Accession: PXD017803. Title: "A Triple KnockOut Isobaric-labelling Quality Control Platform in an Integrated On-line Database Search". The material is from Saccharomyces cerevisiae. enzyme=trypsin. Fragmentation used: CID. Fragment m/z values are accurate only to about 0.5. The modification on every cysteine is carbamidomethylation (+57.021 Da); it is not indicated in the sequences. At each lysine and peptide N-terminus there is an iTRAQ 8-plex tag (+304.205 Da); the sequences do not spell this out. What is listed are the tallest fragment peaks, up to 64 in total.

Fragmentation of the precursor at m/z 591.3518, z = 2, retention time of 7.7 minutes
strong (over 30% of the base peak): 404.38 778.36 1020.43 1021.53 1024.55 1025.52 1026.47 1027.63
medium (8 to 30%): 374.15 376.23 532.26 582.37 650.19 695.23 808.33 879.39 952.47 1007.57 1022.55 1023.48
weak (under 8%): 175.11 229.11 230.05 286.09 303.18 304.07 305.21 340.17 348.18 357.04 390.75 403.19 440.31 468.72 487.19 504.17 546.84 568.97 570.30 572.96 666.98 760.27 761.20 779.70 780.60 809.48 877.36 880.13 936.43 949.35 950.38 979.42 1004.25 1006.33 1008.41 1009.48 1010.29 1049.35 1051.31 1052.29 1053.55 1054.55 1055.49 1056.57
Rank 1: VQYIAGAR (prob. 0.99)
Modifications: only the fixed ones | Elemental formula: C46[13C]7H88N15[15N]O14 | Calculated mass: 1180.6871 Da | Intensity explained: 34% | Cleavages seen: 7 of 7 | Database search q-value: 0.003 | Neutral mass: 1180.689 Da | Stretches of unproven order: none
What each peak is:
y1: 175.11
y2-NH3: 229.11
y3-NH3: 286.09
y3: 303.18
y4-NH3: 357.04
y4: 374.15
a1: 376.23
b1: 404.38
y5: 487.19
a2: 504.17
b2: 532.26
p-H2O++: 582.37
y6: 650.19
b3: 695.23
y7: 778.36
b4: 808.33
b4 iso1: 809.48
b5: 879.39
b6: 936.43
b7: 1007.57
b7 iso1: 1008.41